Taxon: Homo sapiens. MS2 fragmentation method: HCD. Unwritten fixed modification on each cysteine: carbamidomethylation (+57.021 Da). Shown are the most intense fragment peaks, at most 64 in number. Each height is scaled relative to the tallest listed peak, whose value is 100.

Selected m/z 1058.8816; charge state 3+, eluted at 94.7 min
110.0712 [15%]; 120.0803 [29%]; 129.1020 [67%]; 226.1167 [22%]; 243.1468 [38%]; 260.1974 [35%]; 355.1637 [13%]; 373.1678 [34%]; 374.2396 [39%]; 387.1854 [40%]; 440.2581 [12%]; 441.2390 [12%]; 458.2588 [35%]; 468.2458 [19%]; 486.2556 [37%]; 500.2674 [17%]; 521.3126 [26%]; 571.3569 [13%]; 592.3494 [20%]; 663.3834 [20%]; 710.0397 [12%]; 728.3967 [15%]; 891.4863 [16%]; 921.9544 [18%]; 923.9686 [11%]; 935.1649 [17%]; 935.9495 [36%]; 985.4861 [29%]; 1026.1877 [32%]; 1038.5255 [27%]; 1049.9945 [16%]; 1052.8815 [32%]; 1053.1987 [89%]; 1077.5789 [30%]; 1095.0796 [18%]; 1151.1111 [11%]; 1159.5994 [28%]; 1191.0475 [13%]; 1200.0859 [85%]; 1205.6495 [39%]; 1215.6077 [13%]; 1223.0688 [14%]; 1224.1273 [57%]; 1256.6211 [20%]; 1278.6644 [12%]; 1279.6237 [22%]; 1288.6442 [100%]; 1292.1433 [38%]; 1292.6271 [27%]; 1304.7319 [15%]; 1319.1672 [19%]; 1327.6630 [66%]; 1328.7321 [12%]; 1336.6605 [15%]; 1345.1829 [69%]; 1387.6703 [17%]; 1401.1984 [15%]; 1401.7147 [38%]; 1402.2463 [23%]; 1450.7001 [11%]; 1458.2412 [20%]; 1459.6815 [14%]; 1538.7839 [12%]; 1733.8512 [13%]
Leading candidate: VGTDLLEEEITKFEEHVQSVDIAAFNKI
P(correct): 0.99
Mods: none; Formula: C142H224N34O48; Precursor mass error: +3.1 ppm; Explained intensity: 81%; Bond coverage: 19 of 27; Protein match: Elongation factor 1-delta (EEF1D, P29692); Residues: 254-281; Neutral mass: 3173.623 Da
Matched peaks: 260.1974 -> y2, 374.2396 -> y3, 521.3126 -> y4, 592.3494 -> y5, 663.3834 -> y6, 891.4863 -> y8, 1077.5789 -> y10, 1205.6495 -> y11, 1304.7319 -> y12, 923.9686 -> y16 2+, 1038.5255 -> y18 2+, 1095.0796 -> y19 2+, 1159.5994 -> y20 2+, 1224.1273 -> y21 2+, 1288.6442 -> y22 2+, 1345.1829 -> y23 2+, 1401.7147 -> y24 2+, 373.1678 -> b4, 486.2556 -> b5, 1733.8512 -> b15, 935.9495 -> b16 2+, 985.4861 -> b17 2+, 1200.0859 -> b21 2+, 1256.6211 -> b22 2+, 1292.1433 -> b23 2+, 1327.6630 -> b24 2+, 1401.1984 -> b25 2+, 1458.2412 -> b26 2+, 1151.1111 -> y20-NH3 2+, 1215.6077 -> y21-NH3 2+, 1279.6237 -> y22-H2O 2+, 1336.6605 -> y23-NH3 2+, 355.1637 -> b4-H2O, 468.2458 -> b5-H2O, 1319.1672 -> b24-NH3 2+, 129.1020 -> a2, 458.2588 -> a5, 1052.8815 -> precursor-H2O 3+, 1053.1987 -> precursor-NH3 3+, 243.1468 -> internal NK, 387.1854 -> internal GTDL, 110.0712 -> immonium H, 120.0803 -> immonium F